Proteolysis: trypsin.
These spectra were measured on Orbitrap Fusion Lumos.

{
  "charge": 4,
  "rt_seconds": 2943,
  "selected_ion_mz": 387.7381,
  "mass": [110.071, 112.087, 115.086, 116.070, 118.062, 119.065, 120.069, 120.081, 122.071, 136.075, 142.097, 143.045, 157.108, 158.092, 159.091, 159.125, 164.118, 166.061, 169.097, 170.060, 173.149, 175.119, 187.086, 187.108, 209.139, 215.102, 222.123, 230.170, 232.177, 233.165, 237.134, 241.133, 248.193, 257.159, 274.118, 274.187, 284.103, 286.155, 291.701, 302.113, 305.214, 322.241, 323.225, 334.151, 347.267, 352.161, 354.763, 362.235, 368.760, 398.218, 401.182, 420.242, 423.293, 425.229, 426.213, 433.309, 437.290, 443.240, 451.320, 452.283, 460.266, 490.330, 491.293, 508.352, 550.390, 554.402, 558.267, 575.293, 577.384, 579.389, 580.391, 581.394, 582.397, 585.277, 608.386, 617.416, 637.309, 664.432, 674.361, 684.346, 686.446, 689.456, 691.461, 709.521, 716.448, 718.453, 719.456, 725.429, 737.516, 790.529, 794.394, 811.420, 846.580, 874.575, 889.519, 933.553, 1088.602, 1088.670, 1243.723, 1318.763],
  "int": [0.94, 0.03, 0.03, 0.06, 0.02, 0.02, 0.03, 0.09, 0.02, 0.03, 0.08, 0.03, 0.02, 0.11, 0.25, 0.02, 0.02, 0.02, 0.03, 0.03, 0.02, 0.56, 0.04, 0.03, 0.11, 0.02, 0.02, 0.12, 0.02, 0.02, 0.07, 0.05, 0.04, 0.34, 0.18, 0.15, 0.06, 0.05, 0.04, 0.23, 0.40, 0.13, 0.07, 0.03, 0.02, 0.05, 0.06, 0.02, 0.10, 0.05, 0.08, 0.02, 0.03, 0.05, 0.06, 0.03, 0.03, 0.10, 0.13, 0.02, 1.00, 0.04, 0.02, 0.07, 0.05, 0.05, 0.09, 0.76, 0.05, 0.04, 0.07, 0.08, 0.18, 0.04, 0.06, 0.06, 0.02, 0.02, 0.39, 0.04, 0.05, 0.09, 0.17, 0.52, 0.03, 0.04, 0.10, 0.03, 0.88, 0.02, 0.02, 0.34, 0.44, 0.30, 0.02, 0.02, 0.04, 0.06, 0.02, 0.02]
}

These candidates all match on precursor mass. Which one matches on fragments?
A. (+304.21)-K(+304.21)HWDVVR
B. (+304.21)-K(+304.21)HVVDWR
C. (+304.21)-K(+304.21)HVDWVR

C, that is, (+304.21)-K(+304.21)HVDWVR.

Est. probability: 0.99
Annotated peaks: {"y3": 460.266, "imm(H)": 110.071, "b1": 737.516, "y4": 575.293, "y1": 175.119, "a1": 709.521, "a2": 846.580, "intact tag": 305.214, "y5": 674.361, "y2-NH3": 257.159, "y6": 811.420, "b2": 874.575, "imm(W)": 159.091, "int. DW": 302.113, "int. DW-CO": 274.118, "y2": 274.187, "y1-NH3": 158.092, "int. HV-CO": 209.139, "y3-NH3": 443.240, "y4-NH3": 558.267, "int. VDW": 401.182, "int. HV": 237.134, "b4": 1088.670, "int. HVD": 352.161, "int. WV": 286.155, "int. VD-CO": 187.108, "imm(R-NH3)": 112.087, "y1-H2O": 157.108, "int. VD": 215.102, "y6-NH3": 794.394, "y3-NH3^2+": 222.123}